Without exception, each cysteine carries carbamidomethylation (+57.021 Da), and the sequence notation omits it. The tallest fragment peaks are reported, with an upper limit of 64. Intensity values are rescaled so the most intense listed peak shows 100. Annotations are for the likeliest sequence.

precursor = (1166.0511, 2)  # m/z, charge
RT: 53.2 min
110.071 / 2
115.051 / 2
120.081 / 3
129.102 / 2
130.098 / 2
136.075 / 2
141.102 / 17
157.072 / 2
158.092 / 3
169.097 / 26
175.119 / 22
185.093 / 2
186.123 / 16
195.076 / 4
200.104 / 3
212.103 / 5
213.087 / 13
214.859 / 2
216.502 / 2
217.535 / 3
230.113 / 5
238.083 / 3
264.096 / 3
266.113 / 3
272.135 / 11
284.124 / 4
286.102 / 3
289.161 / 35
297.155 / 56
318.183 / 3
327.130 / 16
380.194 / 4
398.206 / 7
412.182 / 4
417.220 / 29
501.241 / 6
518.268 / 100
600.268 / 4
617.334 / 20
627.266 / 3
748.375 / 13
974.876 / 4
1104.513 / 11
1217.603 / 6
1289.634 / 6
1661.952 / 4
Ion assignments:
- 115.051: b_1
- 141.102: int. PA-CO
- 158.092: y_1-NH3
- 169.097: int. PA
- 175.119: y_1
- 185.093: int. DP-CO
- 200.104: int. AQ
- 212.103: int. QT-H2O
- 213.087: int. DP
- 230.113: int. QT
- 272.135: y_2-NH3
- 284.124: int. DPA
- 289.161: y_2
- 297.155: int. PAQ
- 327.130: b_3
- 412.182: int. DPAQ
- 417.220: y_3
- 501.241: y_4-NH3
- 518.268: y_4
- 617.334: y_5
- 627.266: b_6
- 748.375: y_6
- 1104.513: y_9
- 1217.603: y_10
Assignment: (carb)-ADPAQTSDTLALNNQMVTQNR
Probability correct: 70%
Observed mass: 2330.088 Da

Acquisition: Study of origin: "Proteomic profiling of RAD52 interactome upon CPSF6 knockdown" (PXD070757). Species: Homo sapiens. Experimental condition: strain: HEK293T; material: cells; genotype: control shRNA; treatment: RAD52-FLAG bait; extract: anti-FLAG immunoprecipitation. Protein digestion was performed with trypsin. The instrument was Q Exactive, and the fragmentation method was HCD.